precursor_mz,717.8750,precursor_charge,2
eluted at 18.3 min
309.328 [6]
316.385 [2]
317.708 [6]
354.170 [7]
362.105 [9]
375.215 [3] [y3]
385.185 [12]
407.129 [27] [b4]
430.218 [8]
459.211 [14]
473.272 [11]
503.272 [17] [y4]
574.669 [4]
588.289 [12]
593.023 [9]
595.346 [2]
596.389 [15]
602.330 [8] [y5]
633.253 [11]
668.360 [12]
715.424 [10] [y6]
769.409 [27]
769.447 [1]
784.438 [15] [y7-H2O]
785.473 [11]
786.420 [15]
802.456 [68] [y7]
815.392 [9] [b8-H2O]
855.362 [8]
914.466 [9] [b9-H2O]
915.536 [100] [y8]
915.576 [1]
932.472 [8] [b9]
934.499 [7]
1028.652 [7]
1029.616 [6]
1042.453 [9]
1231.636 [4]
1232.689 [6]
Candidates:
* GM(+15.99)DSLLSIVQMPK [very high, 99%]
Mods: oxidation on M2; Calculated monoisotopic mass: 1433.7258 Da; Precursor error: +6.7 ppm; Intensity explained: 53%; Neutral mass: 1433.735 Da; Stretches of unproven order: G1-S4, M11-K13

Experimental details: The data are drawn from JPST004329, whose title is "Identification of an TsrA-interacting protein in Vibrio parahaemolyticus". Recorded for this sample: organism: Vibrio parahaemolyticus; strain: RIMD2210633. The sample was digested using trypsin.